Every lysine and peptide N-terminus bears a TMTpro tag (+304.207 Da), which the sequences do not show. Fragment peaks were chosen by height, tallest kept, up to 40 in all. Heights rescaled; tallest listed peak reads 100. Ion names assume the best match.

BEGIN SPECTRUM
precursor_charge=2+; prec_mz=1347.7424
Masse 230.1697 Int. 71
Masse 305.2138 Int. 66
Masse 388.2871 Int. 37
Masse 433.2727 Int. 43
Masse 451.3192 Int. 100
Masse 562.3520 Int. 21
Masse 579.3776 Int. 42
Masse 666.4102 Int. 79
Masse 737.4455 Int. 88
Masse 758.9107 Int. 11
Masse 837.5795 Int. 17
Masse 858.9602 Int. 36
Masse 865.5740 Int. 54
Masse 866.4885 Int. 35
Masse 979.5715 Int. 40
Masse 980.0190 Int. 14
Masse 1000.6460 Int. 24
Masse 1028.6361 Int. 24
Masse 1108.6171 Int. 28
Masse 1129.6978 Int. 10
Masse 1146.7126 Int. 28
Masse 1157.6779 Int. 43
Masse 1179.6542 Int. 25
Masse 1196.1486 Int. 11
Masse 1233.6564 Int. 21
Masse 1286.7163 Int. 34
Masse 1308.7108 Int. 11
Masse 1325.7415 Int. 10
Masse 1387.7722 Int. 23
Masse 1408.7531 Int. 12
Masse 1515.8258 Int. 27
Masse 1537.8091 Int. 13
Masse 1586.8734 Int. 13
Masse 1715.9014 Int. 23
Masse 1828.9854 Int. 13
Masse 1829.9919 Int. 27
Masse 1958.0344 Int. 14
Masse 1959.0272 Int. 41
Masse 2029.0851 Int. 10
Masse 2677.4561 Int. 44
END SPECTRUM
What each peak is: 451.3192 y(1), 579.3776 y(2), 666.4102 y(3), 737.4455 y(4), 866.4885 y(5), 979.5715 y(6), 1108.6171 y(7), 1179.6542 y(8), 1408.7531 y(10), 1537.8091 y(11), 433.2727 b(1), 865.5740 b(2), 1028.6361 b(3), 1157.6779 b(4), 1286.7163 b(5), 1387.7722 b(6), 1515.8258 b(7), 1586.8734 b(8), 1715.9014 b(9), 1828.9854 b(10), 1958.0344 b(11), 2029.0851 b(12), 562.3520 y(2)-NH3, 837.5795 a(2), 1000.6460 a(3), 305.2138 tag ion, 1829.9919 b(10) iso1
ID: QKYEETQAELEASQK
Confidence in the match: firm, 99%
Elemental formula: C99[13C]21H195N23[15N]6O39; Mass error: +0.3 ppm; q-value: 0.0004; From protein: Myosin-4 (Myh4, Q5SX39); Position in protein: 1462-1476; Observed mass: 2693.470 Da; Order not fixed by the main ion series: none

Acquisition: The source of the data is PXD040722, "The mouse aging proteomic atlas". Organism: Mus musculus. The sample: strain: C57BL/6J; genotype: wild type; mixed in run: ages 6, 15, 24 and 30 months. Proteins were digested with trypsin. MS instrument: Orbitrap Fusion Lumos.